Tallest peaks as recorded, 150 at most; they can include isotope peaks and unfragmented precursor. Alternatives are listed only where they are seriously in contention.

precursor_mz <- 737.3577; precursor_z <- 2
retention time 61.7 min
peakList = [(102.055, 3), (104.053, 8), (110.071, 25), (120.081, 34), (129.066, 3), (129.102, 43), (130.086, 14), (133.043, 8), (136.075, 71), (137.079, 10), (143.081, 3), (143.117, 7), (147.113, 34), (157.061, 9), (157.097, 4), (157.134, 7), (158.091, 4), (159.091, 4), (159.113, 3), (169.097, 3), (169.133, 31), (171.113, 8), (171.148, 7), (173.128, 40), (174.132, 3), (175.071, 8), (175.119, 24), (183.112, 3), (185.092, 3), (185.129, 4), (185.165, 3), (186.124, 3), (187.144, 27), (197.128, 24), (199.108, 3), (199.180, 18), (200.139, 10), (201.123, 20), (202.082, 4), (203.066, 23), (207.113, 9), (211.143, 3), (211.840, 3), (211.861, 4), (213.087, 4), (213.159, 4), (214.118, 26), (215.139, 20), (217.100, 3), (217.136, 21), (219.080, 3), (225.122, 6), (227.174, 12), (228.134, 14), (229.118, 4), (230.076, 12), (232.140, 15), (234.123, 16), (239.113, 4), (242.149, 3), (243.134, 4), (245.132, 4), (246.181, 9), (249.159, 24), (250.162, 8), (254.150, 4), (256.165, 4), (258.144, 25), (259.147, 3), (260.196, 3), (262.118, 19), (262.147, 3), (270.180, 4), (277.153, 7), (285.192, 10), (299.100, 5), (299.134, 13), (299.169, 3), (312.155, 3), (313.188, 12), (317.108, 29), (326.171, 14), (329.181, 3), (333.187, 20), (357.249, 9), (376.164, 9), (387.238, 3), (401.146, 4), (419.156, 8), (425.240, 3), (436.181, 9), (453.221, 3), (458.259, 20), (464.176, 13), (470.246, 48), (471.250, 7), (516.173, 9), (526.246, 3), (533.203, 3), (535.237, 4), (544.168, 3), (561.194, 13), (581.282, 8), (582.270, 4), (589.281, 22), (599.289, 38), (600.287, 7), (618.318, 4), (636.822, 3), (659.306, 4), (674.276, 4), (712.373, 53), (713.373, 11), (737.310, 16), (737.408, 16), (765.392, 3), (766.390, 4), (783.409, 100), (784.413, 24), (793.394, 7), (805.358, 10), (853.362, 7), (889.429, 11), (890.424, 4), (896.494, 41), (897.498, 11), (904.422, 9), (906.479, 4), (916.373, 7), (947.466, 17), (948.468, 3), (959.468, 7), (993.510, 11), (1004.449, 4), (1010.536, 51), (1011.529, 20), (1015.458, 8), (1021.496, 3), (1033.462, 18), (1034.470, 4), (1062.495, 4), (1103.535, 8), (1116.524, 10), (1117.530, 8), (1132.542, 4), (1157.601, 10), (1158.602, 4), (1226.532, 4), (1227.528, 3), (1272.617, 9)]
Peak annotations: 102.055 is Imm-E, 110.071 is Imm-H, 120.081 is Imm-F, 158.091 is y1-NH3, 175.071 is a2, 175.119 is y1, 203.066 is b2, 232.140 is y2, 299.100 is b3-H2O, 299.169 is internal-NLA, 317.108 is b3, 333.187 is y3, 376.164 is internal-NFN, 436.181 is a4, 453.221 is y4-NH3, 464.176 is b4, 470.246 is y4, 471.250 is y4+i, 561.194 is b5-NH3, 581.282 is y5-H2O, 599.289 is y5, 600.287 is y5+i, 674.276 is b6-NH3, 712.373 is y6, 713.373 is y6+i, 765.392 is y7-H2O, 783.409 is y7, 784.413 is y7+i, 896.494 is y8, 897.498 is y8+i, 993.510 is y9-NH3, 1010.536 is y9, 1157.601 is y10, 1158.602 is y10+i
Match: SDNFNLALEHTGR, 99%
Modified residues: none
Bonds covered: 11 of 12
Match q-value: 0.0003
Precursor neutral mass: 1472.701 Da
Order not fixed by the main ion series: S1-D2

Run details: Protein cleavage by trypsin. Recorded on Q Exactive HF.